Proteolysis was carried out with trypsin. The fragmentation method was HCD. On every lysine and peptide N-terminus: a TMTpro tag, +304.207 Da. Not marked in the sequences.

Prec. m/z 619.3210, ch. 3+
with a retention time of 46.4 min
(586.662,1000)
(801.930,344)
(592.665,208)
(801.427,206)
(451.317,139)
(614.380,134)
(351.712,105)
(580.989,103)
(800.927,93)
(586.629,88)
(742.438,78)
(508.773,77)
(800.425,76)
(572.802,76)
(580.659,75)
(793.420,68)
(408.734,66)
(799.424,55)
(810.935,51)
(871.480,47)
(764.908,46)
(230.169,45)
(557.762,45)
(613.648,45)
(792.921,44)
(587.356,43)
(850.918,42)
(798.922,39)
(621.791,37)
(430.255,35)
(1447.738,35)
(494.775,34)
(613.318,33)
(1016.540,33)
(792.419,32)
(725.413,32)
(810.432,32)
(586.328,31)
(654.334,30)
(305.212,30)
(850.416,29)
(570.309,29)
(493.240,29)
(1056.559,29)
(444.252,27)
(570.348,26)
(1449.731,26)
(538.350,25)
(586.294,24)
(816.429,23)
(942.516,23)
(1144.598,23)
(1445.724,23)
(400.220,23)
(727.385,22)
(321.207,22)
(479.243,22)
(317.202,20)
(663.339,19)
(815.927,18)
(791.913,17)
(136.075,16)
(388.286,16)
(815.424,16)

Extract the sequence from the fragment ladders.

The precursor's neutral mass is 1854.941 Da, given m/z 619.3210 and charge 3+.

y series from the C-terminal end, starting value H2O + H+ (19.018):
y1 451.317: +432.299 = K(+304.21)
y2 614.380: +163.063 = Y
y3 742.438: +128.058 = Q
y4 871.480: +129.042 = E
y5 942.516: +71.036 = A
y6 1056.559: +114.043 = N
From the last y ion to the intact peptide (MH+): 799.39 = a gap (residues unknown)

Partial sequence: <799.39>NAEQYK.

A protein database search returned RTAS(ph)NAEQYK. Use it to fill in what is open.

The gap of 799.39 is (tmtpro)-RTAS(ph), calculated 799.391.
Peptide mass: 1854.949 Da (calculated).

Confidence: 0.95
Ions assigned:
  136.075 Y immonium
  305.212 intact tag
  317.202 b3^2
  351.712 b4-H3PO4^2
  408.734 b5-H3PO4^2
  444.252 b6-H3PO4^2
  451.317 y1
  493.240 b6^2
  508.773 b7-H3PO4^2
  557.762 b7^2
  572.802 b8-H3PO4^2
  586.662 p-H3PO4^3
  613.318 p-H2O^3
  613.648 p-NH3^3
  614.380 y2
  621.791 b8^2
  654.334 b9-H3PO4^2
  725.413 y3-NH3
  742.438 y3
  871.480 y4
  942.516 y5
  1016.540 b7-H3PO4
  1056.559 y6
  1144.598 b8-H3PO4